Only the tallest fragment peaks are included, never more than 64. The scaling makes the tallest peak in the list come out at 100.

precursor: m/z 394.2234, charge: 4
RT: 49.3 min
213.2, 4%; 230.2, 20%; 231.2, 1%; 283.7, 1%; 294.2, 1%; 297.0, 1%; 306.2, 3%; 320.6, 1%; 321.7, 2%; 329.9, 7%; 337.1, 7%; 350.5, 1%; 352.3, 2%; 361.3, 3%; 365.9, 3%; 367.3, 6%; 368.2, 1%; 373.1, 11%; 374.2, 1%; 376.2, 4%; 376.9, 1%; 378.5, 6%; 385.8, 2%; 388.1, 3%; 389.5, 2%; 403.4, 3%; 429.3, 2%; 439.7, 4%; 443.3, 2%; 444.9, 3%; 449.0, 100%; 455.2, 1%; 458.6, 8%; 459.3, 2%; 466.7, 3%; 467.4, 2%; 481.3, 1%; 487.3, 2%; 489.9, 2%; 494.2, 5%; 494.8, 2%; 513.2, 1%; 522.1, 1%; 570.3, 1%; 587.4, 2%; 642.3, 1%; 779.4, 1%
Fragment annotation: y_2 = 230.2, b_1 = 367.3, b_6++ = 494.2, b_7+++ = 449.0, y_2-NH3 = 213.2, b_1 isotope = 368.2
Best candidate: (+229.16)-HFQHHAK(+229.16)PN
Reliability: very high, 99%
Mass error: -2.2 ppm | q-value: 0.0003 | Cleavage: one end was not made by the enzyme | Stretches of unproven order: F2-A6, P8-N9

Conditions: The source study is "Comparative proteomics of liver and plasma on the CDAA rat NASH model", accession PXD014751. The sample analysed here came from Rattus norvegicus. Sample conditions: strain: Han Wistar (RjHan:WI); time: 12 weeks on diet; diet: CDAA and CSAA animals mixed in one TMT plex. Peptides were generated by digestion with trypsin. Acquisition details: instrument Orbitrap Fusion Lumos, fragmentation CID. Fragments were measured at unit resolution, so match them within 0.5 m/z.